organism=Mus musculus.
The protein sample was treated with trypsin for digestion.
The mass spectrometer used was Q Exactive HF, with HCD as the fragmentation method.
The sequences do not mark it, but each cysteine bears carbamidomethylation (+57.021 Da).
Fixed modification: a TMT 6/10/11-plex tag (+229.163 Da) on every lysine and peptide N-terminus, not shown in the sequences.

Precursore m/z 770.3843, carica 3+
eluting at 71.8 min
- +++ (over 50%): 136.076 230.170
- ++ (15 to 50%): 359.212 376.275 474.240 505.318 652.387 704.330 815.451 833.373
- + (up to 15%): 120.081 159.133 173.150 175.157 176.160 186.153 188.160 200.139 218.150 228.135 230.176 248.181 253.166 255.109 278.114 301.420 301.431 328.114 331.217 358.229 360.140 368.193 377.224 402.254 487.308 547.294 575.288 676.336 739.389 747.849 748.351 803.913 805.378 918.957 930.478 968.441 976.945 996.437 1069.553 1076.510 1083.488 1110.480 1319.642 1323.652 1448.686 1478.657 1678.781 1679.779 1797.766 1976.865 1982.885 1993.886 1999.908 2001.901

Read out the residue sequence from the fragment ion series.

From precursor m/z 770.3843 and charge 3+, the neutral mass comes to 2308.131 Da.

With water plus a proton (19.018) as the starting point, the y ladder from the C-terminus reads:
y1 376.275: +357.257 = K(+229.16)
y2 505.318: +129.043 = E
y3 652.387: +147.069 = F
y4 815.451: +163.064 = Y
y5 930.478: +115.027 = D
MH+ exceeds the last y ion by 1378.66, corresponding to an unread stretch

Start at 1.007 (a proton) and follow the b series from the N-terminus:
b1 359.212: +358.205 = E with the terminal +229.16
b2 474.240: +115.028 = D
b3 575.288: +101.048 = T
b4 704.330: +129.042 = E
b5 833.373: +129.043 = E
b6 996.437: +163.064 = Y
b7 1110.480: +114.043 = N

Between the cleavages of b 1110.480 and y 930.478, by the precursor mass: 269.19 = a gap that fits L/I + R (order open)

What the steps support is EDTEEYN{269.19}DYFEK; they leave the rest open.

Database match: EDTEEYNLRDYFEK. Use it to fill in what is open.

269.19 = LR (calculated 269.185)
Whole peptide: calculated 2308.127 Da, measured 2308.131.

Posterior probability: 0.99
Fragment matches: Imm-F (120.08), Imm-Y (136.08), NL-CO internal (200.14), NL internal (228.14), intact tag (230.17), y2^2 (253.17), YN internal (278.11), a1 (331.22), b1 (359.21), TEE internal (360.14), y1 (376.28), b2 (474.24), y2-H2O (487.31), y2 (505.32), a3 (547.29), b3 (575.29), y3 (652.39), a4 (676.34), b4 (704.33), b10^2 (747.85), b10^2 M+1 (748.35), a5 (805.38), y4 (815.45), b5 (833.37), y5 (930.48), a6 (968.44), b6 (996.44), y6-NH3 (1069.55), b7 (1110.48)